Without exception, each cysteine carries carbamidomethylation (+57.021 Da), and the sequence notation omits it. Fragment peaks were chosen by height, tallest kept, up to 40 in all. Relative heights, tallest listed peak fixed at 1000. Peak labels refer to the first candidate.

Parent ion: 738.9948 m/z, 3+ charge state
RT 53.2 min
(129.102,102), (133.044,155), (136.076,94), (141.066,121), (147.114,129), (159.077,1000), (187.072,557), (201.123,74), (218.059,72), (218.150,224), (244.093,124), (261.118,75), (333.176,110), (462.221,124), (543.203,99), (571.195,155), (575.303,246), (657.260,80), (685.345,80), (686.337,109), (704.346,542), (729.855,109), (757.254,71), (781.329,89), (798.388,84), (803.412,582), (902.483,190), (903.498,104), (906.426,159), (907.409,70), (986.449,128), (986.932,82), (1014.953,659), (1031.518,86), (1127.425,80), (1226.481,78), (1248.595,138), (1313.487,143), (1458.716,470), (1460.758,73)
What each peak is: 147.114 -> y1 +K; 218.150 -> y2 +A; 333.176 -> y3 +D; 462.221 -> y4 +E; 575.303 -> y5 +L; 704.346 -> y6 +E; 803.412 -> y7 +V; 902.483 -> y8 +V; 1031.518 -> y9 +E; 1458.716 -> y13; 729.855 -> y13^2+; 798.388 -> y14^2+ +H; 906.426 -> y16^2+ +DT; 986.449 -> y17^2+ +C; 1014.953 -> y18^2+ +G; 187.072 -> b2 +DA; 244.093 -> b3 +G; 757.254 -> b7; 1313.487 -> b12; 129.102 -> y1-H2O; 201.123 -> y2-NH3; 686.337 -> y6-H2O; 159.077 -> a2; 218.059 -> internal GC; 133.044 -> C(cam) immonium
Proposed peptides:
#1 DAGCDTHPLGCEVVELEDAK, probability 99%
Modifications: only the fixed ones; Chemical formula: C90H143N25O36S2; Precursor mass error: +2.6 ppm; Cleavages seen: 14 of 19

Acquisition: Organisms in this study: Lathyrus oleraceus and Aspergillus oryzae RIB40. Peptides were generated by digestion with trypsin. These spectra were measured on Orbitrap Exploris 480.